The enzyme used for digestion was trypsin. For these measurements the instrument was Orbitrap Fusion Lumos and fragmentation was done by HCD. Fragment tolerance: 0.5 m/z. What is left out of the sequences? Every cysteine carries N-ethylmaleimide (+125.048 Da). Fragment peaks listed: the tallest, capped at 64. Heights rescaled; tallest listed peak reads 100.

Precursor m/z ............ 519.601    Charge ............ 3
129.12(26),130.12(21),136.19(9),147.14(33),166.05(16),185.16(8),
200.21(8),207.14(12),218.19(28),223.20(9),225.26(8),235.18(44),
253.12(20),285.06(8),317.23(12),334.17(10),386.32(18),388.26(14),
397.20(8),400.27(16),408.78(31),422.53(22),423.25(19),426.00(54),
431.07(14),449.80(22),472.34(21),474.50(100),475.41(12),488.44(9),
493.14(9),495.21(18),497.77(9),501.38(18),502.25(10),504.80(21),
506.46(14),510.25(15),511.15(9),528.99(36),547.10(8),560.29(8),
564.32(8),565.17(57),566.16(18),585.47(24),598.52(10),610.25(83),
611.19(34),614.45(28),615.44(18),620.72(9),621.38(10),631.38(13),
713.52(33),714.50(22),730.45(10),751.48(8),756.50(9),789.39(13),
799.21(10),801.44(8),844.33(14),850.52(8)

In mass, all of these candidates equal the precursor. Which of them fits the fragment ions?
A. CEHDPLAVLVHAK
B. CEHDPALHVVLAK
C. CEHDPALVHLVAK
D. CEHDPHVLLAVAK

Option D, CEHDPHVLLAVAK.

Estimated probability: 99%
Fragment annotation: {"y1-H2O": 129.12, "y1": 147.14, "y2-H2O": 200.21, "y2": 218.19, "y3": 317.23, "y4": 388.26, "y8^2+": 426.00, "b7^2+": 472.34, "y9^2+": 474.50, "b3": 495.21, "y5": 501.38, "b8^2+": 528.99, "b9^2+": 585.47, "b4": 610.25, "b4 isotope": 611.19, "y6": 614.45, "y7": 713.52, "b6": 844.33, "y8": 850.52}